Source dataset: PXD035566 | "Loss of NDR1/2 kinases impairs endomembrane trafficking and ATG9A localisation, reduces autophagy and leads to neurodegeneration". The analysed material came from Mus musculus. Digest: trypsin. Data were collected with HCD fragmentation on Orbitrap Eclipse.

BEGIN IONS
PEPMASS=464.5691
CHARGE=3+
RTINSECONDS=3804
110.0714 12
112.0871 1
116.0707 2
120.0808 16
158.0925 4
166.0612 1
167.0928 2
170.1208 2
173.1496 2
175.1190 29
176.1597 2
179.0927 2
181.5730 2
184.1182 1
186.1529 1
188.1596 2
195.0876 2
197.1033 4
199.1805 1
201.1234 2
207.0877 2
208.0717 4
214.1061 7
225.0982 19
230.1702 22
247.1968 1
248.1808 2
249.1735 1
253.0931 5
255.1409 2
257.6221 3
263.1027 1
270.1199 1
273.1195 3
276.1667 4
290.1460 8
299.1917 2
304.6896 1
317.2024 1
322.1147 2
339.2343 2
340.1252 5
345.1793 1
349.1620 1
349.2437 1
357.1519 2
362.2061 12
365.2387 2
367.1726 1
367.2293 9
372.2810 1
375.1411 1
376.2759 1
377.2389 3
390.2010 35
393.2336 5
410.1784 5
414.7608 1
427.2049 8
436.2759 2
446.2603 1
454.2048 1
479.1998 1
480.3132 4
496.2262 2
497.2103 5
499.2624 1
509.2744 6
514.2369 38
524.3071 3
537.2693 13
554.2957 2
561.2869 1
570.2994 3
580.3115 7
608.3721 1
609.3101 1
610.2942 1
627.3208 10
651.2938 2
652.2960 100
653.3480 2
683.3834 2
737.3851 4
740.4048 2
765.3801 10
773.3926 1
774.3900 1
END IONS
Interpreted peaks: y1 at 175.1190, y2 at 290.1460, y3 at 427.2049, y3^2 at 214.1061, y4 at 514.2369, y4^2 at 257.6221, y5 at 627.3208, y6 at 740.4048, b1 at 390.2010, b2 at 537.2693, b3 at 652.2960, b4 at 765.3801, y1-NH3 at 158.0925, y2-NH3 at 273.1195, y3-NH3 at 410.1784, y4-H2O at 496.2262, y4-NH3 at 497.2103, y5-H2O at 609.3101, y5-NH3 at 610.2942, a1 at 362.2061, a2 at 509.2744, a4 at 737.3851, internal SH-CO at 197.1033, internal IS at 201.1234, internal SH-H2O at 207.0877, internal SH at 225.0982, internal HD at 253.0931, internal FD at 263.1027, internal SHD-H2O at 322.1147, internal SHD at 340.1252, imm. H at 110.0714, imm. R-NH3 at 112.0871, imm. F at 120.0808, cleaved tag at 230.1702
Putative peptide: [+229.1629]-C[+57.0215]FDLISHDR [99%]
Modified residues: a TMT 6/10/11-plex tag on the N-terminus and carbamidomethylation on C1
Molecular formula: C57[13C]4H95N16[15N]O18S
Matched intensity: 78%
Bonds covered: 8 of 8
Protein match: Arf-GAP with SH3 domain, ANK repeat and PH domain-containing protein 2 (Asap2, Q7SIG6)
Neutral mass: 1390.685 Da
Order not fixed by the main ion series: none